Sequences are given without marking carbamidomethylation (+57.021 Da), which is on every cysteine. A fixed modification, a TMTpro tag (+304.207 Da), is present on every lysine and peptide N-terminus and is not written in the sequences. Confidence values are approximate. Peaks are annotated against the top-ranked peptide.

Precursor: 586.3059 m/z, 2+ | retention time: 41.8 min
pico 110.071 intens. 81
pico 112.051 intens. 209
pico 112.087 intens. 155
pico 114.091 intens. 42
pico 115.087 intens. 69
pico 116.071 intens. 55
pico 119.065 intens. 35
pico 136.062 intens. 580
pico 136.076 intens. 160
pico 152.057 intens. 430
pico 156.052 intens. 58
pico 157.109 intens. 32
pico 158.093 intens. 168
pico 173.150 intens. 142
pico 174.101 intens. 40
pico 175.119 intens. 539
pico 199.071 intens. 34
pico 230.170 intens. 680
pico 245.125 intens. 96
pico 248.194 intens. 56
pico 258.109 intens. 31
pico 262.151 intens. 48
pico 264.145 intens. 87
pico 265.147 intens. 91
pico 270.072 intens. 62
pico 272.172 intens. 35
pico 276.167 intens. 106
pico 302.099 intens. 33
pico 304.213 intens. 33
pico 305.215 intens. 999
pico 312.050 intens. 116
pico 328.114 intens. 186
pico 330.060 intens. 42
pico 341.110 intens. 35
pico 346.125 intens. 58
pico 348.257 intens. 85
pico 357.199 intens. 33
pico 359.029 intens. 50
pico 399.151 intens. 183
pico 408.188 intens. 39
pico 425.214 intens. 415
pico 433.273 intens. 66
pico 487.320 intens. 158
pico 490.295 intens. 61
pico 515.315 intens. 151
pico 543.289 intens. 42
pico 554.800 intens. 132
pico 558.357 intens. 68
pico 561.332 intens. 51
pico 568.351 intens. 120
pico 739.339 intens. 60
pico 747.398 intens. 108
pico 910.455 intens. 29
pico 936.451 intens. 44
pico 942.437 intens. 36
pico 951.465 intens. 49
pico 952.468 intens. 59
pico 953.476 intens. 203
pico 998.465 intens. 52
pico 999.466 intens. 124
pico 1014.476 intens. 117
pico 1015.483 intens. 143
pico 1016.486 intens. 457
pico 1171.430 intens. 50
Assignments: 175.119 (y1); 262.151 (y2); 425.214 (y3); 739.339 (y7); 433.273 (b1); 490.295 (b2); 561.332 (b3); 747.398 (b5); 910.455 (b6); 157.109 (y1-H2O); 158.093 (y1-NH3); 245.125 (y2-NH3); 408.188 (y3-NH3); 258.109 (int(AAD)); 112.087 (Imm-R-NH3); 136.076 (Imm-Y); 305.215 (cleaved tag)
Potential peptides:
1. QGAADYSR - secure, 99%
Mods: only the fixed ones; Elemental formula: C43[13C]7H79N13[15N]2O17; Calculated mass: 1170.5954 Da; Matched intensity: 35%; Cleavages seen: 6 of 7; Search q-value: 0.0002; Source protein: Methionine synthase reductase (MTRR, Q9UBK8); Protein positions: 408-415

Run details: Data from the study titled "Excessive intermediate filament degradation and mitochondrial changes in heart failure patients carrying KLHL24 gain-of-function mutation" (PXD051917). Sample organism: Homo sapiens. Peptides were produced with trypsin as the protease. Instrument: Orbitrap Exploris 480 (fragmentation by HCD).